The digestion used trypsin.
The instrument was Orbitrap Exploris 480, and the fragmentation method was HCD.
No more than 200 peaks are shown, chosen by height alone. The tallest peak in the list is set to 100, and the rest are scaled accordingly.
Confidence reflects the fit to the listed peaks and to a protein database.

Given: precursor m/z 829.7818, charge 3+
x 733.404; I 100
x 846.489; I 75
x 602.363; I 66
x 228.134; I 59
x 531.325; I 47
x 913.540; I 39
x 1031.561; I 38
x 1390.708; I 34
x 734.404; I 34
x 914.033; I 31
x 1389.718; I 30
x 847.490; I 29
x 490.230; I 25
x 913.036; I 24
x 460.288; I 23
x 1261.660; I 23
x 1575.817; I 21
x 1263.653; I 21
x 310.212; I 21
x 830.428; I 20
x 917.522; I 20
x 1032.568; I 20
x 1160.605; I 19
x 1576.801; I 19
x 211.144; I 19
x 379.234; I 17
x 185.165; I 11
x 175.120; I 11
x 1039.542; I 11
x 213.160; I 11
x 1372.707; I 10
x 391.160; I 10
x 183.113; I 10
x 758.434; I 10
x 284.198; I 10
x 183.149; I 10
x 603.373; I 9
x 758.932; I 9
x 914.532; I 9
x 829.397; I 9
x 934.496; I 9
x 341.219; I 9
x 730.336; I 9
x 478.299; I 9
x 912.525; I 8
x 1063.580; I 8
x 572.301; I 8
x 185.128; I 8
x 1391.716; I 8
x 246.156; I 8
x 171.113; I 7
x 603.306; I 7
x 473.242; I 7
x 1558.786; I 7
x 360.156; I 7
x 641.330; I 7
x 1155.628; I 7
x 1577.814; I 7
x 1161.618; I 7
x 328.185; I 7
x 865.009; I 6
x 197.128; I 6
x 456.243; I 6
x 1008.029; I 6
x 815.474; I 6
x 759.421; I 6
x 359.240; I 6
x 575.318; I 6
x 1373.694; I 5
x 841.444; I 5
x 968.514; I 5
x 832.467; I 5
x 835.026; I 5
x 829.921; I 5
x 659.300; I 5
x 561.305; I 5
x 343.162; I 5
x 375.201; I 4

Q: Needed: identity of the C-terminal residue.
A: Arginine (R)

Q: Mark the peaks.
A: int AV (171.113) | y1 (175.120) | int PL-CO (183.149) | int AL (185.128) | int VI-CO (185.165) | int PL (211.144) | int VI (213.160) | b3 (228.134) | y2 (246.156) | int AVI (284.198) | int PLV (310.212) | int VID (328.185) | b4 (341.219) | y3 (359.240) | int DFP (360.156) | b5 (456.243) | y4 (460.288) | int IDFP (473.242) | y5 (531.325) | y11-NH3(2+) (572.301) | y6 (602.363) | y7 (733.404) | y7 13C (734.404) | y8 (846.489) | y8 13C (847.490) | b9 (912.525) | y9 (917.522) | y19-NH3(2+) (934.496) | y20-NH3(2+) (1008.029) | y10 (1031.561) | y10 13C (1032.568) | y11 (1160.605) | y11 13C (1161.618) | y12 (1261.660) | y14 (1389.718) | y16-NH3 (1558.786) | y16 (1575.817)

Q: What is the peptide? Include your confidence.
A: GAVIDFPLVSVGATENALMAATLAR - secure

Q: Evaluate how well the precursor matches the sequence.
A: Error +1.3 ppm vs. calculated m/z 829.7807.

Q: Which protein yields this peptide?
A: UDP-N-acetylglucosamine 1-carboxyvinyltransferase (murA, A1B3F9), residues 157 to 181.